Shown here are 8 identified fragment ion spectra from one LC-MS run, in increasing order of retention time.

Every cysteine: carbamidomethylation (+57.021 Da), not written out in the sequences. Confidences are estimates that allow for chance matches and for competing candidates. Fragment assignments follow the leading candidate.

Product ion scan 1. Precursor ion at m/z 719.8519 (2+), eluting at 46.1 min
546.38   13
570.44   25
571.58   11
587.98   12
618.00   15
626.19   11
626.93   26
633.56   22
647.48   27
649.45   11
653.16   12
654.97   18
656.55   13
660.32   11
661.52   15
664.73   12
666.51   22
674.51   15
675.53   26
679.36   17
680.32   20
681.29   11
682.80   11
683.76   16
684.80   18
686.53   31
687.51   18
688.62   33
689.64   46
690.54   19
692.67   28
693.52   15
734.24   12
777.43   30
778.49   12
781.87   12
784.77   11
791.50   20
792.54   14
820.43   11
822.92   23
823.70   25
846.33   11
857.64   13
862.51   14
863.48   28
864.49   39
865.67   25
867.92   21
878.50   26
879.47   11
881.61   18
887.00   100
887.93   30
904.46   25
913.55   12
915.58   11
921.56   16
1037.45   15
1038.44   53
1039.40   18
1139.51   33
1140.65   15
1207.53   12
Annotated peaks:
m/z 546.38: y(5)
m/z 633.56: y(6) +S
m/z 777.43: y(8) +GS
m/z 864.49: y(9) +S
m/z 1207.53: b(12)
m/z 778.49: y(8) iso1
m/z 865.67: y(9) iso1
Shortlist: {"ISITCSGSSSNIGR": "high, 90%"}
Molecular formula: C56H99N19O23S | Cleavages seen: 5 of 13

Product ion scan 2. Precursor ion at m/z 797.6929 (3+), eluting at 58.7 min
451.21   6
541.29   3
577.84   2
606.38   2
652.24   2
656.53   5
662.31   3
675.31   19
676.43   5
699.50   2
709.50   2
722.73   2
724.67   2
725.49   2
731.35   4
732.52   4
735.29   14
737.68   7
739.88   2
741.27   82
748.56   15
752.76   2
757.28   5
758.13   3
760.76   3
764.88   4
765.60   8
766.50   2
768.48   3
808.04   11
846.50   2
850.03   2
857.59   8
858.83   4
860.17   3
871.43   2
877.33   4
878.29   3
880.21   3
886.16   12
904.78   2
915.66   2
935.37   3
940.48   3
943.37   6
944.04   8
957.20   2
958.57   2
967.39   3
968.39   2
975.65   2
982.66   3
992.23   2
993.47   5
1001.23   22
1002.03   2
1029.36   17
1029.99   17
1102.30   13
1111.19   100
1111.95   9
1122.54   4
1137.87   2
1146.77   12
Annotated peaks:
m/z 808.04: y(14)^2
m/z 857.59: y(15)^2 +V
m/z 886.16: y(16)^2 +G
m/z 1001.23: y(18)^2 +DD
m/z 1029.36: y(19)^2 +G
m/z 1111.19: y(20)^2 +Y
m/z 741.27: y(20)^3
m/z 1146.77: y(21)^2 +A
m/z 748.56: y(13)-18^2
m/z 1102.30: y(20)-18^2 or y(20)-17^2
Shortlist: {"VAYGDDGVTWTEYKDPGSSESK": "high, 90%"}
Molecular formula: C104H151N25O40 | Cleavages seen: 7 of 21

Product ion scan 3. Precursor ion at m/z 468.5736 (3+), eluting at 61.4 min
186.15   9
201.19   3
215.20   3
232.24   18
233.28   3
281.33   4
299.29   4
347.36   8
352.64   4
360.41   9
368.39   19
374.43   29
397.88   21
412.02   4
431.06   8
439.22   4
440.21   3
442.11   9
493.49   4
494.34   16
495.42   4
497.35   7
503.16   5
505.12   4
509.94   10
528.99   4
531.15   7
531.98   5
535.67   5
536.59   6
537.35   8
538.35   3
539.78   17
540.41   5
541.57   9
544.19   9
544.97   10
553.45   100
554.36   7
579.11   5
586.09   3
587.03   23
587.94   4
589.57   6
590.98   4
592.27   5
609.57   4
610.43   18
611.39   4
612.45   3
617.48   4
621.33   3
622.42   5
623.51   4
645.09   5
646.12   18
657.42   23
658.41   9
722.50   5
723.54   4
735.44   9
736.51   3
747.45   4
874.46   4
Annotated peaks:
m/z 232.24: y(2) +GR
m/z 874.46: y(8)
m/z 646.12: y(11)^2 +WVM
m/z 587.03: b(10)^2
Shortlist: {"LWVMHGAVMFGR": "high, 90%"}
Molecular formula: C65H98N18O13S2 | Cleavages seen: 3 of 11

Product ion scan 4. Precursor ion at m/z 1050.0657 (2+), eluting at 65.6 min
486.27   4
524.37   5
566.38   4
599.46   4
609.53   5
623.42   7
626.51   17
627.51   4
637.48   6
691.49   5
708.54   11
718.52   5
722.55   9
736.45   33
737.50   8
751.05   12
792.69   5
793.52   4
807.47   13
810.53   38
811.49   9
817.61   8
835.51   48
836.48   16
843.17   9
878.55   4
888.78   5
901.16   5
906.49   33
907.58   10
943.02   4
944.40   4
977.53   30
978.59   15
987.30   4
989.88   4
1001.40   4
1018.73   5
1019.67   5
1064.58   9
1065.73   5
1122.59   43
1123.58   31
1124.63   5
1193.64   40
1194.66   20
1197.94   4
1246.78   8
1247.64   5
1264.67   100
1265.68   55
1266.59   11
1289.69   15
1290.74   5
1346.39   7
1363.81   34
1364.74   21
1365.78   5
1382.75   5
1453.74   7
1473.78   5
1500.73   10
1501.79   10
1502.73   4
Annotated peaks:
m/z 626.51: y(6)
m/z 810.53: y(8) +PS
m/z 1122.59: y(11) +SPQ
m/z 1193.64: y(12) +A
m/z 1264.67: y(13) +A
m/z 1363.81: y(14) +V
m/z 1500.73: y(15) +H
m/z 751.05: y(15)^2
m/z 843.17: y(17)^2 +AL
m/z 486.27: b(5)
m/z 599.46: b(6) +L
m/z 736.45: b(7) +H
m/z 835.51: b(8) +V
m/z 906.49: b(9) +A
m/z 977.53: b(10) +A
m/z 1064.58: b(11) +S
m/z 1289.69: b(13) +PQ
m/z 1473.78: b(15) +PS
m/z 718.52: b(7)-18
m/z 817.61: b(8)-18
m/z 708.54: a(7)
m/z 878.55: a(9)
m/z 807.47: a(8) or y(16)^2
m/z 627.51: y(6) iso1
m/z 737.50: b(7) iso1
m/z 811.49: y(8) iso1
m/z 836.48: b(8) iso1
m/z 907.58: b(9) iso1
m/z 978.59: b(10) iso1
m/z 1065.73: b(11) iso1
m/z 1123.58: y(11) iso1
m/z 1194.66: y(12) iso1
m/z 1265.68: y(13) iso1
m/z 1290.74: b(13) iso1
m/z 1364.74: y(14) iso1
m/z 1501.79: y(15) iso1
Shortlist: {"VLSDALHVAASPQPSPGPSLR": "very high, 99%"}
Molecular formula: C92H151N27O29 | Cleavages seen: 10 of 20

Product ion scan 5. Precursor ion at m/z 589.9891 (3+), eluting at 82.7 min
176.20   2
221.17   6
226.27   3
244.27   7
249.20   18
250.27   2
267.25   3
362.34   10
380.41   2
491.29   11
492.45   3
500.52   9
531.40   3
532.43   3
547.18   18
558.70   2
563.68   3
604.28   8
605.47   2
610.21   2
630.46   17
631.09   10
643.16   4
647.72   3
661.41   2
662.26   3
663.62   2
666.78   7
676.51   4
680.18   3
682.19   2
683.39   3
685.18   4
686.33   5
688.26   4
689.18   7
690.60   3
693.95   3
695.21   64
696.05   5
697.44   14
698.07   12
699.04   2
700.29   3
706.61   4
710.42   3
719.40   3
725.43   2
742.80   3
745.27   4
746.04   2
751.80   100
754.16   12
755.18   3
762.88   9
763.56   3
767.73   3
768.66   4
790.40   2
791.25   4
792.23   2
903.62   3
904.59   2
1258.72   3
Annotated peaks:
m/z 244.27: y(2) +PK
m/z 500.52: y(8)^2
m/z 630.46: y(10)^2 +LF
m/z 695.21: y(11)^2 +E
m/z 751.80: y(12)^2 +L
m/z 547.18: y(13)^3 +H
m/z 267.25: b(2) +EH
m/z 706.61: b(11)^2
m/z 762.88: b(12)^2 +I
m/z 249.20: b(2)-18
m/z 362.34: b(3)-18
m/z 604.28: b(5)-18
m/z 697.44: b(11)-18^2
m/z 754.16: b(12)-18^2
m/z 491.29: b(4)-18 or y(8)-18^2
m/z 605.47: b(5)-18 iso1
Shortlist: {"EHLELFWSRVNIPK": "high, 90%"}
Molecular formula: C83H126N22O21 | Cleavages seen: 7 of 13

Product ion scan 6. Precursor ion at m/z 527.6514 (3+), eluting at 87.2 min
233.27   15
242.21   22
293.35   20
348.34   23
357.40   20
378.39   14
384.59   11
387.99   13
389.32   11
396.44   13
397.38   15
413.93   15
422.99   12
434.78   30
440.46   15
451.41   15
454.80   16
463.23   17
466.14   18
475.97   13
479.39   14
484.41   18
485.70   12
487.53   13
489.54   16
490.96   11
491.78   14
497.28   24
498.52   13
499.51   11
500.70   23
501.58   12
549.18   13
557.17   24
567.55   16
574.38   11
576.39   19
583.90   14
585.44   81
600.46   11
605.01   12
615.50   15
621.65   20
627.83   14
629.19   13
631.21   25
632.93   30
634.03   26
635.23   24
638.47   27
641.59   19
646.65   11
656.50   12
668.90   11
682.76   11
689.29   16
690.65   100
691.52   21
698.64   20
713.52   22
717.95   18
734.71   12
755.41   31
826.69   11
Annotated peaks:
m/z 585.44: y(5)
m/z 713.52: y(6) +Q
m/z 413.93: y(7)^2 +I
m/z 463.23: y(8)^2 +V
m/z 557.17: b(6)
m/z 656.50: b(7) +V
m/z 378.39: b(8)^2 +V
m/z 434.78: b(9)^2 +I
m/z 755.41: b(8) or y(14)^2
Shortlist: {"AVDVATVVIQPTVLR": "high, 90%"}
Molecular formula: C71H125N19O21 | Cleavages seen: 5 of 14

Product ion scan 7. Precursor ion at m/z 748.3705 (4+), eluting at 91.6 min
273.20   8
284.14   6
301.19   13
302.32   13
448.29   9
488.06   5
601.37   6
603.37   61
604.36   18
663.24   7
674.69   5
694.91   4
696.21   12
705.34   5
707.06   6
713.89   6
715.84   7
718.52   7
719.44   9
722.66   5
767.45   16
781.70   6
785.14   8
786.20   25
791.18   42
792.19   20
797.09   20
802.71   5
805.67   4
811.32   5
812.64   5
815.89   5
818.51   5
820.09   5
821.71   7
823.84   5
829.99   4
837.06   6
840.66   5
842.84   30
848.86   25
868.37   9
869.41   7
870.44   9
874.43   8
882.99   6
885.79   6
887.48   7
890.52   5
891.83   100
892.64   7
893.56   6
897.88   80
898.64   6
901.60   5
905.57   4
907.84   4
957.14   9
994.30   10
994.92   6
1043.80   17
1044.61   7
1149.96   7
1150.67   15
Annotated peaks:
m/z 603.37: y(5)
m/z 302.32: y(5)^2
m/z 818.51: y(8) +GSA
m/z 905.57: y(9) +S
m/z 848.86: y(25)^3
m/z 897.88: y(26)^3 +F
m/z 301.19: b(2) +NW
m/z 448.29: b(3) +F
m/z 994.30: b(18)^2
m/z 1043.80: b(19)^2 +V
m/z 696.21: b(19)^3
m/z 797.09: b(23)^3
m/z 887.48: y(9)-18
m/z 284.14: b(2)-17
m/z 601.37: b(5)-17
m/z 273.20: a(2)
m/z 604.36: y(5) iso1
Shortlist: {"NWFGLPGRLDAAM(ox)AGHIYVSGSAPSFPR": "high, 85%"}
Molecular formula: C136H200N38O37S | Cleavages seen: 6 of 27

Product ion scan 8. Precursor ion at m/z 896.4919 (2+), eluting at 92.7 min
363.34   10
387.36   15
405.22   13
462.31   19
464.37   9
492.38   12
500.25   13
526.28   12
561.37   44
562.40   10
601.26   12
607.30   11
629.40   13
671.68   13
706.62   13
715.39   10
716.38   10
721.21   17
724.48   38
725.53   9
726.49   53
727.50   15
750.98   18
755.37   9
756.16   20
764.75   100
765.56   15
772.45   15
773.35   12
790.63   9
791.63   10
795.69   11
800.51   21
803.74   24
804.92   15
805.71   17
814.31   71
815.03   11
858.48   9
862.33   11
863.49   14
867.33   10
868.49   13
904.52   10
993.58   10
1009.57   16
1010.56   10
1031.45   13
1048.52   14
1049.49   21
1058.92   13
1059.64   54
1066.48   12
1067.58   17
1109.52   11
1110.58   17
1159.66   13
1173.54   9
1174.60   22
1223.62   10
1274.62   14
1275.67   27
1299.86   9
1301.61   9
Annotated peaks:
m/z 492.38: y(4)
m/z 629.40: y(5) +H
m/z 726.49: y(6) +P
m/z 1059.64: y(9) +GIY
m/z 1173.54: y(10) +N
m/z 1274.62: y(11) +T
m/z 803.74: y(14)^2 +FAL
m/z 405.22: b(4)
m/z 1066.48: b(10)
m/z 764.75: b(14)^2
m/z 814.31: b(15)^2 +V
m/z 500.25: b(5)-18
m/z 601.26: b(6)-18
m/z 715.39: b(7)-18
m/z 772.45: b(8)-18
m/z 1048.52: b(10)-18
m/z 1049.49: b(10)-17
m/z 727.50: y(6) iso1
Shortlist: {"SVFALTNGIYPHKVVF": "very high, 99%"}
Molecular formula: C87H130N20O21 | Cleavages seen: 10 of 15

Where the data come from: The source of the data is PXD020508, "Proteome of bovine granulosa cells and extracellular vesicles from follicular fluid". The analysed material came from Bos taurus. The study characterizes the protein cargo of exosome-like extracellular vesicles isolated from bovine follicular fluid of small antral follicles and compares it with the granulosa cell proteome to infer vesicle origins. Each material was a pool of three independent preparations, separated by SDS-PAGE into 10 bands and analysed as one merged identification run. Sample details: material: follicular fluid extracellular vesicles; setting: small antral follicles 3-6 mm; extract: SDS-PAGE 10 bands, in-gel trypsin digest. Protein cleavage by trypsin. Recorded on LTQ Orbitrap Velos. Fragments were measured at unit resolution, so match them within 0.5 m/z.